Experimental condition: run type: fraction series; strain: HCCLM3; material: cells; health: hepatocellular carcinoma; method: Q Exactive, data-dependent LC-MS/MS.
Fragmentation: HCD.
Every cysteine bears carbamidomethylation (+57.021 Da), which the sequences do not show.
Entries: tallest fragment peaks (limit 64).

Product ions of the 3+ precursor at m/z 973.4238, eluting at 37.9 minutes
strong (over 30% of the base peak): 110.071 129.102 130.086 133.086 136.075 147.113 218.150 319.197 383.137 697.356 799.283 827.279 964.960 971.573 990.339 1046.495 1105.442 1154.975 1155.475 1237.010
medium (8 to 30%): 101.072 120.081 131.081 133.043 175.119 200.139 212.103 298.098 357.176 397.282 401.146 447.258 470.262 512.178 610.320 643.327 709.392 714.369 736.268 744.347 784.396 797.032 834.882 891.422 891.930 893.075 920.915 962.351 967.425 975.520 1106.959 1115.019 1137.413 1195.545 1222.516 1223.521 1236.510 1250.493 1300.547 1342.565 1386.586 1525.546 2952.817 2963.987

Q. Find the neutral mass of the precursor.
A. In daltons, 2917.250, from (m/z − 1.00728) × 3.

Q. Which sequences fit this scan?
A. [Gln->pyro-Glu]-QMGTECHYFICDVGNREEVYQTAK
Conf.: secure, 99%

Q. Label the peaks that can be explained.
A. Q immonium 101.072; H immonium 110.071; F immonium 120.081; y1-H2O 129.102; y1-NH3 130.086; C(cam) immonium 133.043; Y immonium 136.075; y1 147.113; y2-H2O 200.139; y2 218.150; int CH 298.098; y3 319.197; b4-H2O 383.137; b4 401.146; y4 447.258; b5-H2O 512.178; y5 610.320; y12++ 697.356; y6 709.392; a7 799.283; b7 827.279; y14++ 834.882; y15++ 891.422; y15++ iso1 891.930; a8 962.351; y16++ 964.960; parent-H2O+++ 967.425; b8 990.339; y17++ 1046.495; b18++ 1105.442; y18++ 1115.019; b9 1137.413; b19++ 1154.975; b19++ iso1 1155.475; b20++ 1236.510; b20++ iso1 1237.010; b10 1250.493; b21++ 1300.547; b22-NH3++ 1342.565; b23++ 1386.586; b12 1525.546

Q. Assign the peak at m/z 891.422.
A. m/z 891.422 represents y15++, namely the last 15 residues (ICDVGNREEVYQTAK), charge 2+.